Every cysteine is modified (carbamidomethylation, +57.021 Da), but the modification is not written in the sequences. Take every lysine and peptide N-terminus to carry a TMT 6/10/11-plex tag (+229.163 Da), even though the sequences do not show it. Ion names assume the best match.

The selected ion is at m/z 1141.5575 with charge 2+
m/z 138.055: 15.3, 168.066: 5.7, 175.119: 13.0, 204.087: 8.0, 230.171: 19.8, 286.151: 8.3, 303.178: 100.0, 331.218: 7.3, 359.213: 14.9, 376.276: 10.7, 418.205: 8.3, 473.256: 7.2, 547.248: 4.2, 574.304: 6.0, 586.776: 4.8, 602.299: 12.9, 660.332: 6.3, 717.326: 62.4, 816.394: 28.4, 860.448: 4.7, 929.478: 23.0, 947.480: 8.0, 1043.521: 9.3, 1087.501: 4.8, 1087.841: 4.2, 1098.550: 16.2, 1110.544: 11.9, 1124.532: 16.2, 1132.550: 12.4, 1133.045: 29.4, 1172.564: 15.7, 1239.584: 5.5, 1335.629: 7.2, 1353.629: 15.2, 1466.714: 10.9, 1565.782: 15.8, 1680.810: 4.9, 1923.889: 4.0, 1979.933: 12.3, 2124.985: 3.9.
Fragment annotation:
175.119  y1
303.178  y2
418.205  y3
547.248  y4
660.332  y5
860.448  y7
947.480  y8
1110.544  y9
1239.584  y10
1353.629  y11
1466.714  y12
1565.782  y13
1680.810  y14
1923.889  y16
359.213  b1
473.256  b2
602.299  b3
717.326  b4
816.394  b5
929.478  b6
1043.521  b7
1172.564  b8
1335.629  b9
1979.933  b15
286.151  y2-NH3
331.218  a1
574.304  a3
1132.550  precursor-H2O²⁺
1133.045  precursor-NH3²⁺
230.171  intact tag
Putative IDs:
#1 ENEN(deam)VINEYSSILEDQR [almost certain]
PTMs: deamidation on N4; Calculated mass: 2281.0913 Da; Precursor error: +4.0 ppm; Explained intensity: 84%; Bond coverage: 15 of 16; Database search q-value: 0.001

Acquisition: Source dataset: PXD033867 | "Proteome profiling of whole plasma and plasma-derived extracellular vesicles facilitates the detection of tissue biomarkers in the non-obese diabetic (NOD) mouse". Sampled organism(s): Mus musculus. Recorded for this sample: strain: NOD; fraction: HiRIEF fraction 02. enzyme=trypsin. The peptide ions were fragmented by HCD; the mass spectrometer was Q Exactive HF.